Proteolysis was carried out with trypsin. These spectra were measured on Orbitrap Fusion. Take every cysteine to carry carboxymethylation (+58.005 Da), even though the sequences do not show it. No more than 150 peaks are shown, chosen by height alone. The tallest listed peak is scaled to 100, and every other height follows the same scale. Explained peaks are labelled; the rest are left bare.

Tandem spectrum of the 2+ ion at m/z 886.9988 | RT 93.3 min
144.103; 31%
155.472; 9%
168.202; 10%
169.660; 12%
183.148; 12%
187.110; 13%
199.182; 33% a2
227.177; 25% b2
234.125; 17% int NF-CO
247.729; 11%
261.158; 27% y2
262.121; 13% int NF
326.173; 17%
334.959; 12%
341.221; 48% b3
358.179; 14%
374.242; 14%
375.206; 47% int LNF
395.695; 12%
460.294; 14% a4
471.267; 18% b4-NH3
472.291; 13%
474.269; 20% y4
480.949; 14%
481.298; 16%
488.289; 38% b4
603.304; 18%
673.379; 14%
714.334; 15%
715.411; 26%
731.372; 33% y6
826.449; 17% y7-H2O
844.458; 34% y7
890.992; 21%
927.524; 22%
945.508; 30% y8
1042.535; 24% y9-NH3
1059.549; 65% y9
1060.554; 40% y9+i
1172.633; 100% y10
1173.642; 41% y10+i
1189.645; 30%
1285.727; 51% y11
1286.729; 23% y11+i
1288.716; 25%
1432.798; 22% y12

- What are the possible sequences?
  ILNFLLNTLQENVNK (99%)

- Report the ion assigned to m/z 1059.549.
  At m/z 1059.549 the ion is y9, which denotes the last 9 residues (NTLQENVNK), charge 1+.

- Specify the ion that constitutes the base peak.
  That's y10 at m/z 1172.633, in other words the last 10 residues (LNTLQENVNK), charge 1+.